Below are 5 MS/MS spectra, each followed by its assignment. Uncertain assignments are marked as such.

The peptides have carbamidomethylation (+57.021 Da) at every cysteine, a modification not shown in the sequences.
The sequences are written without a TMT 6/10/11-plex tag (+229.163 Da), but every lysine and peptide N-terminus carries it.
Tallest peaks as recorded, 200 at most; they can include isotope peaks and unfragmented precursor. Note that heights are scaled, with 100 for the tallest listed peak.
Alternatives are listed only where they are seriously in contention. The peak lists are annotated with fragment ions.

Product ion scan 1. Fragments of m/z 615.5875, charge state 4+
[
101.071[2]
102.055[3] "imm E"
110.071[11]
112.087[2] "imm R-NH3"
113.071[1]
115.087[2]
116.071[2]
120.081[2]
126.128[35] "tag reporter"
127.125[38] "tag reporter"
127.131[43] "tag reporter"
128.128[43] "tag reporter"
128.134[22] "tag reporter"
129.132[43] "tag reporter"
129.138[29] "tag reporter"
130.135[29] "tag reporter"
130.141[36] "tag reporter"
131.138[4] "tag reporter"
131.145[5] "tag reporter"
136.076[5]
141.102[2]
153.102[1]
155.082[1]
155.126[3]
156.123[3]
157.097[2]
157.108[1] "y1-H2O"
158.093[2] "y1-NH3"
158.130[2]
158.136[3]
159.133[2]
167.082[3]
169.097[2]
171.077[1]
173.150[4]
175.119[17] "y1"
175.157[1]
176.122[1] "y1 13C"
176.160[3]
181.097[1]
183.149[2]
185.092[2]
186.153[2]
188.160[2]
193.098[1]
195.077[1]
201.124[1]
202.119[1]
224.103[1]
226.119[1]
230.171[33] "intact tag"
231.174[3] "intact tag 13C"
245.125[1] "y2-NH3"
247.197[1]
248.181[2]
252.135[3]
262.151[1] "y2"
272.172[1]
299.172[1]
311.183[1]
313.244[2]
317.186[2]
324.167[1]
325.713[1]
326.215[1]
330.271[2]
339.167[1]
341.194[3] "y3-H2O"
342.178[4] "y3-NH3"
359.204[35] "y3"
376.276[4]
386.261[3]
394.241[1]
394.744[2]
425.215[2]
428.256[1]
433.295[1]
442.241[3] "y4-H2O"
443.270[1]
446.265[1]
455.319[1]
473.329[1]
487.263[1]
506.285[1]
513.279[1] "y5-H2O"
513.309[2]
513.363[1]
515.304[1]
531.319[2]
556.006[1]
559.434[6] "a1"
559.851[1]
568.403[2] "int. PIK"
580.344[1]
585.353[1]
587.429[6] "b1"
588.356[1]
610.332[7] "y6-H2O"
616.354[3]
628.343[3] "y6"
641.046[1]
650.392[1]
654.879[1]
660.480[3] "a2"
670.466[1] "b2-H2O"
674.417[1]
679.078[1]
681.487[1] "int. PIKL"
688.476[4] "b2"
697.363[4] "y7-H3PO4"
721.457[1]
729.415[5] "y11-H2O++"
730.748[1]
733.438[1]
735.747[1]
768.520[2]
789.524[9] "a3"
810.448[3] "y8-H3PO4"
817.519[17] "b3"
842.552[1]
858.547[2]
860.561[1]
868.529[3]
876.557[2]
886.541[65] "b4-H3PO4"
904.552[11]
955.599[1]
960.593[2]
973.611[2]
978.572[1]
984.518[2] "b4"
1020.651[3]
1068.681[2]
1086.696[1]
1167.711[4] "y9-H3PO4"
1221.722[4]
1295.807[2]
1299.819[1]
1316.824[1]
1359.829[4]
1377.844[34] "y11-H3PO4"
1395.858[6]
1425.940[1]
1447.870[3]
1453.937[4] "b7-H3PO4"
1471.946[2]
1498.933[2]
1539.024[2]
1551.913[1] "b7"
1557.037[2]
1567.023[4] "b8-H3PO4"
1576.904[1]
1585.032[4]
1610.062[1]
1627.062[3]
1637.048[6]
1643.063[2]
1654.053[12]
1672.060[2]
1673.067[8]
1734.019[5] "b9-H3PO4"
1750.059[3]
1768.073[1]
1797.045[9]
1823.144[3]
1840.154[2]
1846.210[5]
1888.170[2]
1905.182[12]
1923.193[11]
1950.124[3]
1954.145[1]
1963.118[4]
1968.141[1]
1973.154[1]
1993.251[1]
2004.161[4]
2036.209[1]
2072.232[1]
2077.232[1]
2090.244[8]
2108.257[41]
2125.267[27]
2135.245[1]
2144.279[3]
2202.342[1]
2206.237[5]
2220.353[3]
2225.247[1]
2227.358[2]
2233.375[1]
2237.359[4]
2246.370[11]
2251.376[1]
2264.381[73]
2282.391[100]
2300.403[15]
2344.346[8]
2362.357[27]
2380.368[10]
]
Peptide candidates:
#1 KTES[+79.9663]PIKLS[+79.9663]PATPSR | 0.60
#2 KTES[+79.9663]PIKLSPAT[+79.9663]PSR | 0.40
Localization is not certain.

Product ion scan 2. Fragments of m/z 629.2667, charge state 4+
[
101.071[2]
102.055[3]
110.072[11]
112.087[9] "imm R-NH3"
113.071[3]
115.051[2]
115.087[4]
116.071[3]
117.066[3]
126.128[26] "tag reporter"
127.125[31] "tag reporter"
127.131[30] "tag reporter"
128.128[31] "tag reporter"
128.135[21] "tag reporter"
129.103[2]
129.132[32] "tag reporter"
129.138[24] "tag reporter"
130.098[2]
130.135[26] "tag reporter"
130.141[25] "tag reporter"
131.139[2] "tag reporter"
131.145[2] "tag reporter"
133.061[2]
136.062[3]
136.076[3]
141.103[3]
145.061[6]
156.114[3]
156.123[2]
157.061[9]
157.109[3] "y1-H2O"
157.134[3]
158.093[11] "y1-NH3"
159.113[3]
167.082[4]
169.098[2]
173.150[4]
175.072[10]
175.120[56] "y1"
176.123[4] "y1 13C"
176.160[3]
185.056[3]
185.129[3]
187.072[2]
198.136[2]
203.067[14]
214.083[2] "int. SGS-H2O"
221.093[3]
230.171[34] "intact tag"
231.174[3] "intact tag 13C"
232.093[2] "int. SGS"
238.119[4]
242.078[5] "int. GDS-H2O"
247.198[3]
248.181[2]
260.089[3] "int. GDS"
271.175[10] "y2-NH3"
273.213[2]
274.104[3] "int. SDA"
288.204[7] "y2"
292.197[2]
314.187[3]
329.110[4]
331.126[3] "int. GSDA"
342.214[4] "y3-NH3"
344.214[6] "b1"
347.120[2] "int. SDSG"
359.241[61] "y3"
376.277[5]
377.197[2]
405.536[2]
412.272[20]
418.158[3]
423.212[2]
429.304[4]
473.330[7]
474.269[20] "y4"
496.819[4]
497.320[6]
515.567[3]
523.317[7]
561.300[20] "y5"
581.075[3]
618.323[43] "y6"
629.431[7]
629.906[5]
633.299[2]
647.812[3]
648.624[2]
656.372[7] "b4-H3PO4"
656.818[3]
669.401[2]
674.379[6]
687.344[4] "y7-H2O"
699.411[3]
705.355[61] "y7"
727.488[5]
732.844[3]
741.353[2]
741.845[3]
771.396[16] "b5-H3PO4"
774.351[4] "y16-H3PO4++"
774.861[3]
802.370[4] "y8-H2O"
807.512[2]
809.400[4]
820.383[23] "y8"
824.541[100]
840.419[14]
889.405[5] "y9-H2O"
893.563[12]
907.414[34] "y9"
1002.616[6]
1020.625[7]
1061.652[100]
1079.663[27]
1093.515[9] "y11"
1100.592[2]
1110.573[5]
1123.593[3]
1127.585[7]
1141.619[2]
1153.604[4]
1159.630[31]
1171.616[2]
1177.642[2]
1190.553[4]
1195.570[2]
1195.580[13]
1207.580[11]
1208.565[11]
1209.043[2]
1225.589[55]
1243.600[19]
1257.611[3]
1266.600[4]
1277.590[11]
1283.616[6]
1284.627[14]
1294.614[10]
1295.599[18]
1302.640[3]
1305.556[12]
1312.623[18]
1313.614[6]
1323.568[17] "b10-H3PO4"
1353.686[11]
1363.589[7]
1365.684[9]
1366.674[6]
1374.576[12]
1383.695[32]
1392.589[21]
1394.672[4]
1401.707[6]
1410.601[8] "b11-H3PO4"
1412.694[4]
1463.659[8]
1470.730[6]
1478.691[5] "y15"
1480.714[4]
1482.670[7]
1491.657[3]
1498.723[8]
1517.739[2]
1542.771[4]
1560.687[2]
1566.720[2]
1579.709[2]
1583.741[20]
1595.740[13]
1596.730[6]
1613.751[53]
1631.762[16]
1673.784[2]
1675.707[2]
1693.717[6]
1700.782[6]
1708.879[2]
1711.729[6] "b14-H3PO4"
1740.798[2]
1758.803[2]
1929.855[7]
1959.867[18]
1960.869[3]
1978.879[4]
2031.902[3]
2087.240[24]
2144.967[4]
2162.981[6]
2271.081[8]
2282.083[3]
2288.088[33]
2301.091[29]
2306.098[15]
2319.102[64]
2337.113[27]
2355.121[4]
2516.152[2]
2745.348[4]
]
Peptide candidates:
#1 NS[+79.9663]SRDS[+79.9663]GRGDSVSDSGSDALR | 0.55
#2 NSS[+79.9663]RDS[+79.9663]GRGDSVSDSGSDALR | 0.35
Localization is not certain.

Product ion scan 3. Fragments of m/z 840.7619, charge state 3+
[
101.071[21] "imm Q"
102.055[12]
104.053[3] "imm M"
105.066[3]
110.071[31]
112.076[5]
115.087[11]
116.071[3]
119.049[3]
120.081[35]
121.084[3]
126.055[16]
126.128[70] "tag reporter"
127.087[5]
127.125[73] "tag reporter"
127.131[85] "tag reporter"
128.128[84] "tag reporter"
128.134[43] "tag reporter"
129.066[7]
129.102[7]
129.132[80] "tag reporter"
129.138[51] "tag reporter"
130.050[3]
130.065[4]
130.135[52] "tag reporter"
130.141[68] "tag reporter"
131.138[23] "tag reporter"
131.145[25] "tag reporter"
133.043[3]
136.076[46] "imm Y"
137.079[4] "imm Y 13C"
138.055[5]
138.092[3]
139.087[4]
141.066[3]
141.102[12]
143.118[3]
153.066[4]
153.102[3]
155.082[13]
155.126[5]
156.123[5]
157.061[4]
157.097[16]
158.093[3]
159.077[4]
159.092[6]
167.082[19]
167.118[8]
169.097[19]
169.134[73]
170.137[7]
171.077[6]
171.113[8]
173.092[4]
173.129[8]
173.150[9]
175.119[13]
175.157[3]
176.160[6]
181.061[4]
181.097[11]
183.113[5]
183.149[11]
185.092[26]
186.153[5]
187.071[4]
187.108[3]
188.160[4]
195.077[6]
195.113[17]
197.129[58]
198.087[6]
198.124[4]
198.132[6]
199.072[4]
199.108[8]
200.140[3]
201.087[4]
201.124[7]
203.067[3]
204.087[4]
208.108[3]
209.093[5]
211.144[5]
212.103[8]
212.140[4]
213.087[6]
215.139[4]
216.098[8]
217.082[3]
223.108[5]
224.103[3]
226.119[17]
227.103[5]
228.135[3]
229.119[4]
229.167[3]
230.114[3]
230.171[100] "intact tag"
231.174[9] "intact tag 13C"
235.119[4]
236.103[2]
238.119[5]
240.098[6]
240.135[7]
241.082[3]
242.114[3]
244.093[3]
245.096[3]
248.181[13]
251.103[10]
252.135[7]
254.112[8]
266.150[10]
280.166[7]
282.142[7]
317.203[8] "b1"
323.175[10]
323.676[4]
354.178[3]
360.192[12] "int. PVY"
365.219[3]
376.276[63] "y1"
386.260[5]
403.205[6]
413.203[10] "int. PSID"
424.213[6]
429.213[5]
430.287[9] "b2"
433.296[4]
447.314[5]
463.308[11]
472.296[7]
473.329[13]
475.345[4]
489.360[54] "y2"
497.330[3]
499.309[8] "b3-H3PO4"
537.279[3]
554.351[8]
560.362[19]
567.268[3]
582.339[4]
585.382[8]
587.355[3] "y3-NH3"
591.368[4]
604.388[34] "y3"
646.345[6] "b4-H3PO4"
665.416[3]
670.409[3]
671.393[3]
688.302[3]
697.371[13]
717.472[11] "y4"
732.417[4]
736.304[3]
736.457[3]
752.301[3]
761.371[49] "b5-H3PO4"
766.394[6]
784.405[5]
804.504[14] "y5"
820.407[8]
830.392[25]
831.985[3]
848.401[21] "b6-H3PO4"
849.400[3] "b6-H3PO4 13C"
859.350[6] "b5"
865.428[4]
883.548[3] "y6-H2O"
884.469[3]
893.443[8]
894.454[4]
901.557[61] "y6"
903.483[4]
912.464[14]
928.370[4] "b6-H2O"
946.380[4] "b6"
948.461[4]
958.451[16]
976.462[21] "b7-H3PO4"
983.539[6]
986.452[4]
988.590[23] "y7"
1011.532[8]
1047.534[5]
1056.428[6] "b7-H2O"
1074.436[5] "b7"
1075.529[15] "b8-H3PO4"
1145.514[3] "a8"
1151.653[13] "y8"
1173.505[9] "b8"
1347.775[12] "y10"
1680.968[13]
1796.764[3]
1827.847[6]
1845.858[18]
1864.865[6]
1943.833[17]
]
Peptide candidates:
#1 SLS[+79.9663]M[+15.9949]DSQVPVYSPSIDLK | 0.99

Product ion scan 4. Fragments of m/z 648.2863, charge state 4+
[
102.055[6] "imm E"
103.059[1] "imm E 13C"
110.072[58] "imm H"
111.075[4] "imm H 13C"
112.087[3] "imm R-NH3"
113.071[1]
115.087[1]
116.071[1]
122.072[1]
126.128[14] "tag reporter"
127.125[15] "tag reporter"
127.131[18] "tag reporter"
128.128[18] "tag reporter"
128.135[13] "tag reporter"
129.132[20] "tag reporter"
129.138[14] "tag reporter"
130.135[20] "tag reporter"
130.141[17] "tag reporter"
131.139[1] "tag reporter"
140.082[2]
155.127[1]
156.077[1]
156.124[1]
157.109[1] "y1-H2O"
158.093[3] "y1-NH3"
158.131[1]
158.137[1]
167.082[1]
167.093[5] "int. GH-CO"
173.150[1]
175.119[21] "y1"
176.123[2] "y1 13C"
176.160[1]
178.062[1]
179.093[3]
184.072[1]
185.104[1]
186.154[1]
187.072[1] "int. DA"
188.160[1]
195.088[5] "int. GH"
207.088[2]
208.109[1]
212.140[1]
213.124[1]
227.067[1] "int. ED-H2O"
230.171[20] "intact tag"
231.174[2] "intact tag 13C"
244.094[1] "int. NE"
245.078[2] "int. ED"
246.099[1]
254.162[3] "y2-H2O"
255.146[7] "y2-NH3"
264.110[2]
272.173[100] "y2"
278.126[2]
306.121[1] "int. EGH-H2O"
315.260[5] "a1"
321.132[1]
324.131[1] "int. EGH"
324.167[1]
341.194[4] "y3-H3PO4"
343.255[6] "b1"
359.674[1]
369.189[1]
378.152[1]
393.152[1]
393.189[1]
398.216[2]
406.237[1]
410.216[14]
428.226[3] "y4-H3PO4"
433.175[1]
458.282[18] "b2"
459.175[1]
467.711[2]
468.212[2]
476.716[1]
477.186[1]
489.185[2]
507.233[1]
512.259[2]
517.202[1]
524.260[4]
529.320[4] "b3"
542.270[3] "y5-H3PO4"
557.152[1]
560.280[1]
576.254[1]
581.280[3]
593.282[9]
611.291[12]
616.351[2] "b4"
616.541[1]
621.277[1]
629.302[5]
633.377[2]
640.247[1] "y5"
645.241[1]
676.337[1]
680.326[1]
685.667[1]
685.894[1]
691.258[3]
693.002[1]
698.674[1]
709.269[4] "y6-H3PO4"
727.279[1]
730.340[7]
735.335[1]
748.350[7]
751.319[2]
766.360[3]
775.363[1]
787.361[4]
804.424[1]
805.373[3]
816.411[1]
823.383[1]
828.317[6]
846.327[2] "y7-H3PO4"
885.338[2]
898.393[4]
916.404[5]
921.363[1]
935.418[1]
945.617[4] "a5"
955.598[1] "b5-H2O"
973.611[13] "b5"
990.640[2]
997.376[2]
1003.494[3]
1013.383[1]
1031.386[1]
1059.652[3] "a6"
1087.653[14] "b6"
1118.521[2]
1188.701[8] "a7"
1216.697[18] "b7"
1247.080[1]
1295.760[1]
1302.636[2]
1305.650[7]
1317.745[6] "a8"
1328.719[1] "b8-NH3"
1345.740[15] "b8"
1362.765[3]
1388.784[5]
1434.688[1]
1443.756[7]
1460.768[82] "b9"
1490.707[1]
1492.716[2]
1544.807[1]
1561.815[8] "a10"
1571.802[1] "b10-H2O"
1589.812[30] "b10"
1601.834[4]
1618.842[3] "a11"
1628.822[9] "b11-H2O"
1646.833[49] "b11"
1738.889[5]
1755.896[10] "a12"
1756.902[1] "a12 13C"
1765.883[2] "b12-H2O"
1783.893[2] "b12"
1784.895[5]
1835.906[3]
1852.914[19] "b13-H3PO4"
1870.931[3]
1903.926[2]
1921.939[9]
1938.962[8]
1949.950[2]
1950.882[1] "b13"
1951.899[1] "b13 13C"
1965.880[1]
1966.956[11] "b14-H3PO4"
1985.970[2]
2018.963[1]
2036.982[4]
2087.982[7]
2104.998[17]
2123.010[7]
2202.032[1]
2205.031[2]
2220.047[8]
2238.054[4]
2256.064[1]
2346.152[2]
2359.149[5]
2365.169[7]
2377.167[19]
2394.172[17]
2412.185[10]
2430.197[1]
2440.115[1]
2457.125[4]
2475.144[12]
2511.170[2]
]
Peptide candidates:
#1 IDASKNEEDEGHS[+79.9663]NSS[+79.9663]PR | 0.98

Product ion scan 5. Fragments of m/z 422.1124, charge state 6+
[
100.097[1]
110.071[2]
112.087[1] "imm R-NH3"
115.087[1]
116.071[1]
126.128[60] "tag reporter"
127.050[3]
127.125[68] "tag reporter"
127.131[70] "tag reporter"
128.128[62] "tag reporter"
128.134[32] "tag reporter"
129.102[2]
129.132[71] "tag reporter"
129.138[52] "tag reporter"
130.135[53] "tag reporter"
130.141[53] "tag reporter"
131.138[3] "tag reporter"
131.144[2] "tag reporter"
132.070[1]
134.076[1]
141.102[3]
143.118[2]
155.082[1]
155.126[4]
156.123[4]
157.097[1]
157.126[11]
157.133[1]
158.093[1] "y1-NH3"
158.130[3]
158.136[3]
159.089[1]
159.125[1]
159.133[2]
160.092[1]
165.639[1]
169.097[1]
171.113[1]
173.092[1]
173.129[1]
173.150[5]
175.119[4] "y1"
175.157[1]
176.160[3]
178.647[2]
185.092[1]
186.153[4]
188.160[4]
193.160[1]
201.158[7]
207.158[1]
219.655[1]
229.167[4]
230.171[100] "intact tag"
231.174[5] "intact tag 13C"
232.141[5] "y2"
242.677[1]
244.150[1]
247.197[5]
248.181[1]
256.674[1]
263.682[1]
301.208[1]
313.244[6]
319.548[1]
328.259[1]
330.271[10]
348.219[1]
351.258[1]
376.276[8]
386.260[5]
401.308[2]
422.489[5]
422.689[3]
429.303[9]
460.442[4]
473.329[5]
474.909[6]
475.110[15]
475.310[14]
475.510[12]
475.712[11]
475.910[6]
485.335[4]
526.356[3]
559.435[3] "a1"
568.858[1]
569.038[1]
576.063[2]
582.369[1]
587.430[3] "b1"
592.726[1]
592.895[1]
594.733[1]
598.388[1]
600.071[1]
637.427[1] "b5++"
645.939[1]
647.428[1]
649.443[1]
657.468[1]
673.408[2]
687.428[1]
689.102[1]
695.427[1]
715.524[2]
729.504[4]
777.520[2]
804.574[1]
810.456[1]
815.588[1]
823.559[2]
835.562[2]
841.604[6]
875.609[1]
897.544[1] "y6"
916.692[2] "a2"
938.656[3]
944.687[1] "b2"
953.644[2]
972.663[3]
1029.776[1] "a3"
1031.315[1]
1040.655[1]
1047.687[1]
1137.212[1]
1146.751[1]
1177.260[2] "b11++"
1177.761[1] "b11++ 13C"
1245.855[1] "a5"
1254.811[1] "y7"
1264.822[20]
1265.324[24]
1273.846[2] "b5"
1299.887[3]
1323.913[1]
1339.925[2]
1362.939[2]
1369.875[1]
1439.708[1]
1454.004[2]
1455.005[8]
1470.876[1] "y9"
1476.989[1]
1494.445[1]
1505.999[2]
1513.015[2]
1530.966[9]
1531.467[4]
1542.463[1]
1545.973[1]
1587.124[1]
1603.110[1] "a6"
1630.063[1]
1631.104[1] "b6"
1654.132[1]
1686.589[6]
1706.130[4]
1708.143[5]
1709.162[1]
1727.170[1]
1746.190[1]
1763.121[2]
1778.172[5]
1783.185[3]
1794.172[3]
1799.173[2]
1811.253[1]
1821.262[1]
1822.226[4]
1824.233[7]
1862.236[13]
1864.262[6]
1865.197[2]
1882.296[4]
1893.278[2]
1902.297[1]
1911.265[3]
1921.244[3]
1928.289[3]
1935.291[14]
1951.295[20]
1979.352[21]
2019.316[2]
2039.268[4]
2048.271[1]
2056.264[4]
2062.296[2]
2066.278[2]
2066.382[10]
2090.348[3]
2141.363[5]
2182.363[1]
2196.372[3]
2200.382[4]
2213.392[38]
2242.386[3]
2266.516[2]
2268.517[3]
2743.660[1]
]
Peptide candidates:
#1 KKLSEKPKPNGR | 0.90

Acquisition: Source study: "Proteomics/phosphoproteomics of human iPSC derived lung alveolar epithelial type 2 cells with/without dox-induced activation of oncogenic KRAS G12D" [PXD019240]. The biological material was derived from Homo sapiens. The peptides come from proteins digested with trypsin. Instrument of acquisition: Q Exactive HF-X. Note that fragments of known charge are reported as if singly charged.